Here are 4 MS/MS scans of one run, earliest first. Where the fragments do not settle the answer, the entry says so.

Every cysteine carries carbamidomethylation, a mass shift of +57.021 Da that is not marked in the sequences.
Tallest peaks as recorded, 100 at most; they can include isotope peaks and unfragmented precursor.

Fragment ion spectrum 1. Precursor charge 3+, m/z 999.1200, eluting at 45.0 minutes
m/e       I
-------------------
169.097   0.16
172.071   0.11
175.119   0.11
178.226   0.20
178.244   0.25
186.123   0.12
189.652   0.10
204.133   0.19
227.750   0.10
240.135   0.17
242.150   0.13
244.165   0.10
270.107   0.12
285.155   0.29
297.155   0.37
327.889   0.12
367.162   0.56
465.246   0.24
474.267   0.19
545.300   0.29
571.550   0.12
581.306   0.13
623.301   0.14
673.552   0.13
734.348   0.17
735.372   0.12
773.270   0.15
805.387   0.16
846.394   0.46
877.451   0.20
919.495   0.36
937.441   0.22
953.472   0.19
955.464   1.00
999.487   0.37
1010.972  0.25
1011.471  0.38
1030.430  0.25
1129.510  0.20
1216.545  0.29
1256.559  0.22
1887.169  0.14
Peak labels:
m/z 204.133: y_2 +GK
m/z 474.267: y_6
m/z 545.300: y_7 +A
m/z 846.394: y_10 +GED
m/z 172.071: b_2 +GN
m/z 285.155: b_3 +L
m/z 581.306: b_6 +QPA
m/z 877.451: b_9 +PAQ
m/z 186.123: y_2-H2O
m/z 1129.510: y_13-H2O
m/z 1216.545: y_14-H3PO4
m/z 240.135: internal-APA
m/z 270.107: internal-PGD
m/z 297.155: internal-QPA
m/z 367.162: internal-PPGD
m/z 465.246: internal-PAPAQ
Peptide call: GNLQPAPAQPPGDPAAQAS(+79.97)VSN(+0.98)GEDAGGGVGK (prob. 0.90)
Chemical formula: C121H192N37O50P

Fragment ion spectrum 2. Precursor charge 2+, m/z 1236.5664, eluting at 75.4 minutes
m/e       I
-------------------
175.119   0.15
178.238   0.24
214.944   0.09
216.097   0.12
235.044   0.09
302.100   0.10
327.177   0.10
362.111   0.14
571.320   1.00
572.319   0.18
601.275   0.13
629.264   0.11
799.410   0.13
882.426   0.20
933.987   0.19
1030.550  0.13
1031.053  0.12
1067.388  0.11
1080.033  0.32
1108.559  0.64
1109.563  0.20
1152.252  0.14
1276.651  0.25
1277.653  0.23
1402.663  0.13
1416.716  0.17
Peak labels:
m/z 175.119: y_1 +R
m/z 571.320: y_5
m/z 1108.559: y_10
m/z 1276.651: y_12 +PA
m/z 216.097: b_2 +SQ
m/z 1416.716: y_14-H3PO4
m/z 362.111: internal-PPS(+79.97)
m/z 629.264: internal-PPS(+79.97)PGL
m/z 572.319: y_5 M+1
m/z 1109.563: y_10 M+1
m/z 1277.653: y_12 M+1
Peptide call: SQPPS(+79.97)PGLIAS(+79.97)PAPPDLDPEAVR at M+1 (prob. 0.85)
Chemical formula: C102H165N27O40P2

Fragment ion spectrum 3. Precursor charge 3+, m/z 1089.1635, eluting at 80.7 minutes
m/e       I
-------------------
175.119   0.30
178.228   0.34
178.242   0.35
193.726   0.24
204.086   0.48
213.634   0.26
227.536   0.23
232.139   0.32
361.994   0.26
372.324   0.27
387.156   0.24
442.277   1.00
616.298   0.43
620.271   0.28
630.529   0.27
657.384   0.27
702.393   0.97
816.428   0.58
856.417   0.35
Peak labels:
m/z 175.119: y_1 +R
m/z 232.139: y_2 +G
m/z 442.277: y_4 +PL
m/z 702.393: y_6 +PY
m/z 816.428: y_7 +N
m/z 856.417: b_8
Peptide call: TPSQQSNILDNGQEDVS(+79.97)PSGQWNPYPLGR at M+1 (prob. 0.40); alternatively TPSQQSNILDN(+0.98)GQEDVS(+79.97)PSGQWNPYPLGR (prob. 0.10); alternatively TPSQQSNILDNGQEDVSPS(+79.97)GQWNPYPLGR at M+1 (prob. 0.05)

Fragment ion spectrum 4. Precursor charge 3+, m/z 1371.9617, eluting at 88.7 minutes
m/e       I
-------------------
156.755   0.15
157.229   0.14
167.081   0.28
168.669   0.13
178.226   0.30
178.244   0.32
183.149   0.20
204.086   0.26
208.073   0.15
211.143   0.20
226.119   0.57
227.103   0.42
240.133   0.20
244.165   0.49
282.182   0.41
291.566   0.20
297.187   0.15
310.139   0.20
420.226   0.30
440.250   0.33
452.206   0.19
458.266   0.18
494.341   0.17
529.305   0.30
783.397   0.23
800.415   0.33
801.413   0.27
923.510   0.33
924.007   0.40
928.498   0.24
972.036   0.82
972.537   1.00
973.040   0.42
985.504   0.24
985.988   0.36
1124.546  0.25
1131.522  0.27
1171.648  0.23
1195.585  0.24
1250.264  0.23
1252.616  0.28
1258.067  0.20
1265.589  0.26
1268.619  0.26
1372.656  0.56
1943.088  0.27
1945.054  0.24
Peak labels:
m/z 244.165: y_2 +PK
m/z 800.415: y_7
m/z 928.498: y_8 +K
m/z 985.504: y_17²⁺
m/z 458.266: b_4
m/z 1131.522: b_10
m/z 783.397: y_7-NH3
m/z 440.250: b_4-H2O
m/z 801.413: y_7 M+1
Peptide call: KLESPPPS(+79.97)TNPFLEDETT(+79.97)PEMEELALEKGELEQPK at M+1 (prob. 0.15); alternatively KLES(+79.97)PPPSTNPFLEDETT(+79.97)PEMEELALEKGELEQPK at M+1 (prob. 0.15); alternatively KLESPPPST(+79.97)NPFLEDETT(+79.97)PEMEELALEKGELEQPK at M+1 (prob. 0.10); alternatively KLESPPPS(+79.97)TNPFLEDET(+79.97)TPEMEELALEKGELEQPK at M+1 (prob. 0.05)
Too few site-determining ions to place the modification firmly.

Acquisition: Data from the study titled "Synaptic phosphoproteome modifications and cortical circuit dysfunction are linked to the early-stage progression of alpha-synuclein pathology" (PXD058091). Taxonomy: Mus musculus. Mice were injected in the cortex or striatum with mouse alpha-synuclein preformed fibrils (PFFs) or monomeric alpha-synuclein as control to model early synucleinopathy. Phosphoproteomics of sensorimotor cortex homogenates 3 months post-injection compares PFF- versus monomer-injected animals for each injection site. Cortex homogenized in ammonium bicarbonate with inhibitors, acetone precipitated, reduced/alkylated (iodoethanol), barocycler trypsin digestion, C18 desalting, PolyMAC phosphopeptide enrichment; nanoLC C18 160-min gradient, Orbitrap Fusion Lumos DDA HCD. Conditions of this sample: strain: C57; material: sensorimotor cortex homogenate; treatment: alpha-synuclein preformed fibrils; time: 3 months post-injection; extract: phosphopeptide enrichment (PolyMAC). Proteins were cut into peptides with trypsin. Precursors were fragmented using HCD; instrument: Orbitrap Fusion Lumos.